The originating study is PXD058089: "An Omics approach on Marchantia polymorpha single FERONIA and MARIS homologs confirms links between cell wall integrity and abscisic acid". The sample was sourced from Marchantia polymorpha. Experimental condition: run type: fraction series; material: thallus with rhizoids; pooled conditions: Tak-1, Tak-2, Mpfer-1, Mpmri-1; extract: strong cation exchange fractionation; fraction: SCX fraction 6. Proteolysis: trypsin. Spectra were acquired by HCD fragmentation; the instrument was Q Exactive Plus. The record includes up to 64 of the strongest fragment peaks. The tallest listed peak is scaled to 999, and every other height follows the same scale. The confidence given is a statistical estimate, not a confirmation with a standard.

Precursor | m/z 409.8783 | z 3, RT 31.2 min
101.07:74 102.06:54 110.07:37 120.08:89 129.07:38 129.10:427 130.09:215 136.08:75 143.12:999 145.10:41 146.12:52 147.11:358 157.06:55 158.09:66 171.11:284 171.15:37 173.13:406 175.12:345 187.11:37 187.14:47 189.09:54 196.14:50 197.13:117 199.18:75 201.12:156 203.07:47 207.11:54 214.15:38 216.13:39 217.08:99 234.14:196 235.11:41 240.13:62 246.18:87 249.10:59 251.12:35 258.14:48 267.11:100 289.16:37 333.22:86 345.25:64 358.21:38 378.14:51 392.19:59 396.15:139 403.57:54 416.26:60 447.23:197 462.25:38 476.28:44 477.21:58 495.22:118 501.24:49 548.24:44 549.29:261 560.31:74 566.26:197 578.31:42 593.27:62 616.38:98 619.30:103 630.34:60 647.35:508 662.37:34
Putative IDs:
#1 EHEVAISEVSK | 99%
PTMs: none
Molecular formula: C52H86N14O20
Monoisotopic mass: 1226.6143 Da
Precursor error: -1.0 ppm
Backbone bonds with an ion: 9 of 10
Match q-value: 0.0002
Source protein: alpha-1,2-Mannosidase (Mp_1g05980, A0AAF6AM05)
Position in protein: 49-59
Species: Marchantia polymorpha
Observed mass: 1226.613 Da
Explained peaks:
- 147.11: y1
- 234.14: y2
- 333.22: y3
- 462.25: y4
- 549.29: y5
- 662.37: y6
- 267.11: b2
- 396.15: b3
- 495.22: b4
- 566.26: b5
- 129.10: y1-18
- 130.09: y1-17
- 216.13: y2-18
- 358.21: y7-18^2
- 249.10: b2-18
- 378.14: b3-18
- 477.21: b4-18
- 548.24: b5-18
- 102.06: a1
- 110.07: imm. H